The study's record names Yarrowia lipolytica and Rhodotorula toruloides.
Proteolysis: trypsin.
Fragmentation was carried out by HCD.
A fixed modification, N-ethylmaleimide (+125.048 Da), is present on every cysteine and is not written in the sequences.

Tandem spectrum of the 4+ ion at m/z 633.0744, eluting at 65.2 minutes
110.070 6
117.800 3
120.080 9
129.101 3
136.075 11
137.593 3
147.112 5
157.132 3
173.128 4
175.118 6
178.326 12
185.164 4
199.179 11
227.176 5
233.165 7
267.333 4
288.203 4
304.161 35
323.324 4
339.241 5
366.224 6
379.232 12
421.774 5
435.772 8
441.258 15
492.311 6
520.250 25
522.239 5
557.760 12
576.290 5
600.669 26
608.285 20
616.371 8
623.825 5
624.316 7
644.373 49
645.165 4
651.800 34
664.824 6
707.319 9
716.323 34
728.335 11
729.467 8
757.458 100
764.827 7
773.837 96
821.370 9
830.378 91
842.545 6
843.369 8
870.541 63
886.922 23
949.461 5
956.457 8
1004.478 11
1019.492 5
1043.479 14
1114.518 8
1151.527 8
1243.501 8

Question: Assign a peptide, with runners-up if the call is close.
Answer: LRSSSILILDESTASLDHATDER
Probability: 99%

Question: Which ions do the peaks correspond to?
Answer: 110.070 imm(H) | 175.118 y1+ | 199.179 int IL-CO | 227.176 int IL | 304.161 y2+ | 379.232 b7++ | 435.772 b8++ | 492.311 b9++ | 522.239 y9++ | 557.760 y10++ | 608.285 y11++ | 644.373 b6+ | 651.800 y12++ | 707.319 y13-H2O++ | 716.323 y13++ | 728.335 y6+ | 729.467 a7+ | 757.458 b7+ | 764.827 y14-H2O++ | 773.837 y14++ | 821.370 y15-H2O++ | 830.378 y15++ | 842.545 a8+ | 843.369 y7+ | 870.541 b8+ | 886.922 y16++ | 956.457 y8+ | 1043.479 y9+ | 1114.518 y10+

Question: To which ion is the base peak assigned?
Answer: The ion at m/z 757.458 is b7+, corresponding to the first 7 residues (LRSSSIL), charge 1+.